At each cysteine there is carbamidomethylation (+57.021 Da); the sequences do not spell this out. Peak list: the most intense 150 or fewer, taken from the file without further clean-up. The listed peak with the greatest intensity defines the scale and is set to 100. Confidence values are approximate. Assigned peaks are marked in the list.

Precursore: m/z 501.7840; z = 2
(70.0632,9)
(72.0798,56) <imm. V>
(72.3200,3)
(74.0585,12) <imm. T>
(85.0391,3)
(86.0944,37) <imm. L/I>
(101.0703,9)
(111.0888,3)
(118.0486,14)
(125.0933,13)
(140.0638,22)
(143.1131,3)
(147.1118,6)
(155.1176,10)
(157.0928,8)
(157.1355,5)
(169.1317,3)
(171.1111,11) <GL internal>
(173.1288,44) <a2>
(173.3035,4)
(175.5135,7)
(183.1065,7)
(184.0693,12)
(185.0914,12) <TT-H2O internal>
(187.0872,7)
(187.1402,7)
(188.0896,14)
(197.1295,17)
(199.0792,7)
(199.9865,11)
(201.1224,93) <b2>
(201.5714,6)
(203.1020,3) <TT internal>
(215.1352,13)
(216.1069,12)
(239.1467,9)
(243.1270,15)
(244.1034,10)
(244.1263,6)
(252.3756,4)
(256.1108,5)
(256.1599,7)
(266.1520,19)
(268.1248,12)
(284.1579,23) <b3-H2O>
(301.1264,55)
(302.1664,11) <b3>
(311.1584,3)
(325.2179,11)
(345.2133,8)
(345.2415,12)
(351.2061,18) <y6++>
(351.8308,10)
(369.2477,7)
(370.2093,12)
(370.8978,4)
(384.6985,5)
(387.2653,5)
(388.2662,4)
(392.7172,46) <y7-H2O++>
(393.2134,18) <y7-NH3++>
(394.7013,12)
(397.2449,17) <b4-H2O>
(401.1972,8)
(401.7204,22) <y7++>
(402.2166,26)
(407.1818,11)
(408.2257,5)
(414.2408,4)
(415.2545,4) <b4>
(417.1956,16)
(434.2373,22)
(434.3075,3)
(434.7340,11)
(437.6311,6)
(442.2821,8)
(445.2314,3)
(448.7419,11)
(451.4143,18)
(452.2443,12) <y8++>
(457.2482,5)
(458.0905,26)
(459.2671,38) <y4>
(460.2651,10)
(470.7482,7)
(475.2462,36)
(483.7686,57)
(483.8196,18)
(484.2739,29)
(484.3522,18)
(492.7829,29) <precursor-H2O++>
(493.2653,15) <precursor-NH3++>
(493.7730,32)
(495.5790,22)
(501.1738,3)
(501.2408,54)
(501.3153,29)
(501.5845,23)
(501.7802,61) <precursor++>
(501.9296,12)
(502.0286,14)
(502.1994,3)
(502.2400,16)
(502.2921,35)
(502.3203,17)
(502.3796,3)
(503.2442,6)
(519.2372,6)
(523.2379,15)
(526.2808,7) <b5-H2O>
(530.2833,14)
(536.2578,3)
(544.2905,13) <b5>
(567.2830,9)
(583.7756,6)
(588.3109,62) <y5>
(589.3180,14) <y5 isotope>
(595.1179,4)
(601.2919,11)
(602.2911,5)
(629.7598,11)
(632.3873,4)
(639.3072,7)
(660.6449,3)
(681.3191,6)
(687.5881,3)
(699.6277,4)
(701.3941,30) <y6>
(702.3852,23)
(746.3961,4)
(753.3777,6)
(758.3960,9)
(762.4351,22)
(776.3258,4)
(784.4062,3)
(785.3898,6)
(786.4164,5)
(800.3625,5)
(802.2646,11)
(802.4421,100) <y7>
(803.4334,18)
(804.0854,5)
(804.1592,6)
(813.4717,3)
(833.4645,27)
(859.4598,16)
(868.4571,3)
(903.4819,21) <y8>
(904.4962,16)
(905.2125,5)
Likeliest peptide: VTTLENGLR
Match confidence: high
Not ruled out: none found
Mods: none; Chemical formula: C42H75N13O15; Calculated monoisotopic mass: 1001.5506 Da; Mass error: +2.9 ppm; Intensity explained: 37%; Bonds covered: 5 of 8; Residues the ladder does not order: N6-R9

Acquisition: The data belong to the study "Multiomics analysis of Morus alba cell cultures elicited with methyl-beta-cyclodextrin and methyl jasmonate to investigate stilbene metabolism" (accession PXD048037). The sample comes from Morus alba. Experimental condition: material: suspension culture cells; extract: total protein, phenol extraction, tryptic digest. The sample was digested using trypsin. Setup: 6550 iFunnel Q-TOF LC/MS, CID.